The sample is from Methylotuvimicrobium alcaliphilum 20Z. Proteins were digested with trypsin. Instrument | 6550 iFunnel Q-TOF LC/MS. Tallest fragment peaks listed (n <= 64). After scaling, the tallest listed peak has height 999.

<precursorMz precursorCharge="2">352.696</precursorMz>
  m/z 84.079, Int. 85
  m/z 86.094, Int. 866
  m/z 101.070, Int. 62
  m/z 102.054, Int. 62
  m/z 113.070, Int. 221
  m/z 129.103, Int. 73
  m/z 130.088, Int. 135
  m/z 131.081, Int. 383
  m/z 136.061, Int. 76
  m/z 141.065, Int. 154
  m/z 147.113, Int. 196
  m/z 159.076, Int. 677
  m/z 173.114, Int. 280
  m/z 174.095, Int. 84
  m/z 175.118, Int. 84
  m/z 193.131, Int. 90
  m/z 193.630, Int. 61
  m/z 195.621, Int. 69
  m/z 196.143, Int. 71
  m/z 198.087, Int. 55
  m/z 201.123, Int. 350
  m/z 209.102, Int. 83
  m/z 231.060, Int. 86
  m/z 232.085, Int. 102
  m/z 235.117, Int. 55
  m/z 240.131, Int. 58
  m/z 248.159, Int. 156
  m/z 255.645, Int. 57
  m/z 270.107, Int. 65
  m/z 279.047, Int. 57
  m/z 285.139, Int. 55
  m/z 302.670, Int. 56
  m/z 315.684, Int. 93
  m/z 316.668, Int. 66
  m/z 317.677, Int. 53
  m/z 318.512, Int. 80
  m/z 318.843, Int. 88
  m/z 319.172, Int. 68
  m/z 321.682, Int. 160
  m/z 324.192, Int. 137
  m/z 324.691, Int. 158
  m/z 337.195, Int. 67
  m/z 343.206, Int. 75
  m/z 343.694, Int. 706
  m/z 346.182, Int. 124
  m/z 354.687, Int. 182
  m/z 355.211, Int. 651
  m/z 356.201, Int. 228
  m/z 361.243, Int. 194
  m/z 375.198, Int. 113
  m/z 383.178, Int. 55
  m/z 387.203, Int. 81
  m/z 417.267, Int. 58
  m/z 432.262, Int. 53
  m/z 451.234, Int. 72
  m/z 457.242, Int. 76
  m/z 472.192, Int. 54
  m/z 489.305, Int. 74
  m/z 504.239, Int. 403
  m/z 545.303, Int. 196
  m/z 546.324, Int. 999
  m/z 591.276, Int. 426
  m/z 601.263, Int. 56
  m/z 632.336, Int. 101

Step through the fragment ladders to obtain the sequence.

In neutral form, the 2+ precursor at m/z 352.696 has a mass of 703.377 Da.

The y-ion series, read from the C-terminus, with a start of 19.018 (water plus a proton):
y1 147.113: +128.095 = K
y2 248.159: +101.046 = T
y3 361.243: +113.084 = L/I
y4 489.305: +128.062 = Q
y5 546.324: +57.019 = G
MH+ - last y ion: 158.06 = a gap (could be A + S, or G + T, in either order)

b series from the N-terminal end, starting value H+ (1.007):
b2 159.076: +158.069 = a gap (could be A + S, or G + T, in either order)
b 457.242: +298.166 = unidentified residues
End of the b ladder to MH+ - H2O: 229.13 = a gap (could be K + T, in either order)

What the steps support is <gap 158.069>GQLTK; they leave the rest open. Read L as L or I.

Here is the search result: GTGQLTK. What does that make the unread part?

158.069: GT, 158.069 by calculation
Total: 703.386 Da calculated, 703.377 Da from the precursor.

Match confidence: 90%
Fragment matches: 147.113 = y(1) | 248.159 = y(2) | 361.243 = y(3) | 489.305 = y(4) | 546.324 = y(5) | 324.192 = y(6) 2+ | 159.076 = b(2) | 457.242 = b(5) | 129.103 = y(1)-H2O | 130.088 = y(1)-NH3 | 141.065 = b(2)-H2O | 198.087 = b(3)-H2O | 131.081 = a(2) | 343.694 = precursor-H2O 2+ | 86.094 = immonium L/I | 101.070 = immonium Q